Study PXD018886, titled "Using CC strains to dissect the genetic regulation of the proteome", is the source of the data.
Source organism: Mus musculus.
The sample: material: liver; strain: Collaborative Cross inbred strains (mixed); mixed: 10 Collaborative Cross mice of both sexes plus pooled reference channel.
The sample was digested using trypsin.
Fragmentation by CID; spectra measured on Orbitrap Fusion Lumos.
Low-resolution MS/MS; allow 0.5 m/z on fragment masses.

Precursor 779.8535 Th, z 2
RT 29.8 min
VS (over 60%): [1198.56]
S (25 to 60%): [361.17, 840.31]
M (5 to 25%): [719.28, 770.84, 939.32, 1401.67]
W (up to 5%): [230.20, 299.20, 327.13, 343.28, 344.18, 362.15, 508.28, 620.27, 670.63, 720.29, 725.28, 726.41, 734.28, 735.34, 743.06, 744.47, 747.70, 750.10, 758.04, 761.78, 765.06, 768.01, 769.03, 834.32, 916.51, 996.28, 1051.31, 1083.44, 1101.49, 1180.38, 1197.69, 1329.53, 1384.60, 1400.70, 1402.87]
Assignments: 719.28: y6+; 1051.31: y9+; 1198.56: y10+; 508.28: b2+; 725.28: b4+; 840.31: b5+; 939.32: b6+; 996.28: b7+; 1083.44: b8+; 1384.60: b10+; 344.18: y2-NH3+; 361.17: y2+ or b1+; 770.84: p-H2O++; 720.29: y6+ 13C
Suggested sequence: (tmt)-MFGC(cam)DVGSDWR
P(correct): 99%
PTMs: a TMT 6/10/11-plex tag on the N-terminus and carbamidomethylation on C4; Calculated mass: 1557.6907 Da; Explained intensity: 82%; Bonds covered: 8 of 10; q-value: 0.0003; Neutral mass: 1557.692 Da; Order not shown by the fragments: G3-C4, D9-W10